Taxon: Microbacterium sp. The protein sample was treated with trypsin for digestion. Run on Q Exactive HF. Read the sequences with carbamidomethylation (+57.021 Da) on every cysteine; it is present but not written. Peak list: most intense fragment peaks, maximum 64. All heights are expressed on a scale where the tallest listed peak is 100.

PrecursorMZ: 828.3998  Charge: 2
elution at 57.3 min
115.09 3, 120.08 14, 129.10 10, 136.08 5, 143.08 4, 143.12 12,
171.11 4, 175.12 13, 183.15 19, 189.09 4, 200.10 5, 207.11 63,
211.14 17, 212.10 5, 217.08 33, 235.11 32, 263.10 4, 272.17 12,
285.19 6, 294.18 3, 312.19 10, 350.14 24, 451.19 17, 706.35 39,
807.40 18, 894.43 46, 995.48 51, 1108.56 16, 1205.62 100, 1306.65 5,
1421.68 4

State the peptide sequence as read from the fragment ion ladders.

For precursor m/z 828.3998 and charge 2+: neutral mass 1654.785 Da.

y ladder, starting at 19.018 for water plus a proton, read from the C-terminus:
y1 175.12: +156.10 = R
y2 272.17: +97.05 = P
y 706.35: +434.18 = an unassigned stretch
y 807.40: +101.05 = T
y 894.43: +87.03 = S
y 995.48: +101.05 = T
y 1108.56: +113.08 = L/I
y 1205.62: +97.06 = P
y 1421.68: +216.06 = maybe D + T, or E + S; order not shown
Last y ion to whole peptide (MH+): 234.11 = maybe A + Y, or F + S, or H + P; order not shown

b ions in order from the N-terminus, measured from a proton (1.007):
b2 235.11: +234.10 = maybe A + Y, or F + S, or H + P; order not shown
b3 350.14: +115.03 = D
b4 451.19: +101.05 = T

Partial sequence: [gap 234.10]DTPLTST[gap 434.18]PR. Leu and Ile weigh the same, so both are written L.

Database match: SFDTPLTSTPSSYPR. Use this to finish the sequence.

234.10 = SF (calculated 234.100)
434.18 = PSSY (calculated 434.180)
The whole peptide comes to 1654.784 Da, against 1654.785 measured.

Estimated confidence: 0.99
Fragment assignments:
ion	m/z
y1 +R	175.12
y2 +P	272.17
y6	706.35
y7 +T	807.40
y8 +S	894.43
y9 +T	995.48
y10 +L	1108.56
y11 +P	1205.62
y13 +DT	1421.68
b2 +SF	235.11
b3 +D	350.14
b4 +T	451.19
a2	207.11
PL-28 internal	183.15
TS internal	189.09
PL internal	211.14
DT internal	217.08
FD internal	263.10
TPL-18 internal	294.18
TPL internal	312.19
immonium F	120.08
immonium Y	136.08